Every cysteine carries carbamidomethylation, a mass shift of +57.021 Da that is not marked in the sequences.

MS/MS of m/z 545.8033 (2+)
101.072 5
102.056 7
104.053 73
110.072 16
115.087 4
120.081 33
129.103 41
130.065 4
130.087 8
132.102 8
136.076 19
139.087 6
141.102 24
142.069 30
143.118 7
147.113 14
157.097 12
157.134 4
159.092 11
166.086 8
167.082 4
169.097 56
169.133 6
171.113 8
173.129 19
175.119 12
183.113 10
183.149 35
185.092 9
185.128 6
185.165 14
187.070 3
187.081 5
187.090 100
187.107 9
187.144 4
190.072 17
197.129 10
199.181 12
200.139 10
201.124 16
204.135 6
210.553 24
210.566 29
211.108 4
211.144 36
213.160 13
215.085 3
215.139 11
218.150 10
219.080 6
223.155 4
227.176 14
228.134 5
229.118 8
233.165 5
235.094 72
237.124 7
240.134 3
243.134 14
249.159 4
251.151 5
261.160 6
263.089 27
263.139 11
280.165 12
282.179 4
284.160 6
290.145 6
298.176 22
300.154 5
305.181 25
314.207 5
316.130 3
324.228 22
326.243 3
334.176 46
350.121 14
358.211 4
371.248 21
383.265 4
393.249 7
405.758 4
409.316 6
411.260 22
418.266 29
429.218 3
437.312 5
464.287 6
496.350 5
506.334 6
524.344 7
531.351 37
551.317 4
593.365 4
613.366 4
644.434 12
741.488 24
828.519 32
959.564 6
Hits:
1) MMSPILLSAK: 99%
Theoretical neutral mass: 1089.5926 Da
Intensity explained: 40%
From protein: Vitellogenin domain-containing protein (BOX15_Mlig032554g3, A0A267EJ09)
Position in protein: 682-691
Neutral mass: 1089.592 Da
Fragment annotation:
ion	m/z
imm M	104.053
a2	235.094
y1-H2O	129.103
y5	531.351
y8	828.519
y4	418.266
b2	263.089
y3	305.181
y7	741.488
int(SPI)	298.176
int(SPIL)	411.260
int(PIL)	324.228
y7++	371.248
y2-NH3	201.124
b3	350.121
y1	147.113
int(SPI-H2O)	280.165
y6	644.434
y2-H2O	200.139
y2	218.150
y1-NH3	130.087
int(PILLS)	524.344
y9	959.564
y6-NH3++	314.207
int(PILL)	437.312
y8-H2O++	405.758
int(MSPI)	429.218
int(MSP)	316.130

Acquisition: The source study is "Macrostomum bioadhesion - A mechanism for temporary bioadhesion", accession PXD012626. The sample analysed here came from Macrostomum lignano. The study identifies the proteins behind temporary adhesion in the flatworm Macrostomum lignano. Adhesive footprints from intact and tail-amputated worms, deglycosylated tail tissue, and lectin PNA pull-downs with blocked-lectin controls were analysed by LC-MS/MS after digestion with different proteases. Recorded for this sample: strain: DV1. The peptides come from proteins digested with trypsin. The mass spectrometer used was Q Exactive, with HCD as the fragmentation method.